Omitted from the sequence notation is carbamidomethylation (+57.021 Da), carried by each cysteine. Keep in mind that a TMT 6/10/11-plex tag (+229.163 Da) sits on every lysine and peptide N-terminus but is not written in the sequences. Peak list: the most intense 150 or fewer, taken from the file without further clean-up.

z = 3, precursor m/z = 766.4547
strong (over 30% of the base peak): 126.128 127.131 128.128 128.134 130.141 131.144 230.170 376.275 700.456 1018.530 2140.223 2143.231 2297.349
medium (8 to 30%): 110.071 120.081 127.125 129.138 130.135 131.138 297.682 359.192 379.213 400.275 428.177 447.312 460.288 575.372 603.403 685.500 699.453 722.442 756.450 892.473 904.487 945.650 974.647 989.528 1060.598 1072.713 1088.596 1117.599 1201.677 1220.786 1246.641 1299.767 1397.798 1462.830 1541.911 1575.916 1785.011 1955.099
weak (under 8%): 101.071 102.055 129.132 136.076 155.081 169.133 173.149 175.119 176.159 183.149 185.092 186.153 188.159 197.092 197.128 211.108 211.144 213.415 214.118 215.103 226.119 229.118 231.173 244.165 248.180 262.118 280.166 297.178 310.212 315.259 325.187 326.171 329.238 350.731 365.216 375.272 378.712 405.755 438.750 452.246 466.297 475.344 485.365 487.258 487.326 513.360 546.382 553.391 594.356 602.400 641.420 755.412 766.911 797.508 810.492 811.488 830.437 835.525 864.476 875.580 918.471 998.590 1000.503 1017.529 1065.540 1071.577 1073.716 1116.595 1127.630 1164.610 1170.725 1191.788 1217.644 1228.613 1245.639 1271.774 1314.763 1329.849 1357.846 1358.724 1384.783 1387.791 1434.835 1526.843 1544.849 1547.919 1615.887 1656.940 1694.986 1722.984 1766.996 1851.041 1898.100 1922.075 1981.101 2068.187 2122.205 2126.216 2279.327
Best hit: LGLQDGKEYLFQAK (confident)
Chemical formula: C98[13C]12H176N21[15N]3O28 | Calculated mass: 2296.3400 Da | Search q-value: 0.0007 | Source protein: Spectrin beta chain, non-erythrocytic 2 (SPTBN2, O15020) | Residues: 2298-2311 | Taxon: Homo sapiens | Precursor neutral mass: 2296.342 Da
Marked peaks:
mz,ion
376.28,y1
447.31,y2
575.37,y3
722.44,y4
835.53,y5
998.59,y6
1127.63,y7
1541.91,y9
1656.94,y10
1955.10,y13
400.28,b2
513.36,b3
641.42,b4
756.45,b5
1170.73,b7
1299.77,b8
1462.83,b9
1575.92,b10
1722.98,b11
1851.04,b12
1922.08,b13
1767.00,y11-H2O
315.26,a1
485.37,a3
1271.77,a8
1434.84,a9
1547.92,a10
1694.99,a11
2297.35,prec
101.07,immonium Q
102.06,immonium E
120.08,immonium F
136.08,immonium Y
230.17,tag ion
126.13,tag reporter
127.13,tag reporter
127.13,tag reporter
128.13,tag reporter
128.13,tag reporter
129.13,tag reporter
129.14,tag reporter
130.14,tag reporter
130.14,tag reporter
131.14,tag reporter
131.14,tag reporter
231.17,tag ion 13C

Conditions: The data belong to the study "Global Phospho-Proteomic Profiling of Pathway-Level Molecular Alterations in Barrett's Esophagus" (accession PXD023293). Sample from Homo sapiens. Biopsies lysed in 8 M urea, homogenized, reduced/alkylated, trypsin digested, TMT-11plex labelled and pooled; offline reverse-phase fractionation (discovery cohort); TiO2 phosphopeptide enrichment; Easy nLC 1200 nanoflow LC on Q Exactive HF-X, HCD; MaxQuant search. The sample was digested using trypsin. Instrument for these spectra: Q Exactive HF-X. The peak lists were processed by MaxQuant, which moves fragments of known charge to their 1+ m/z.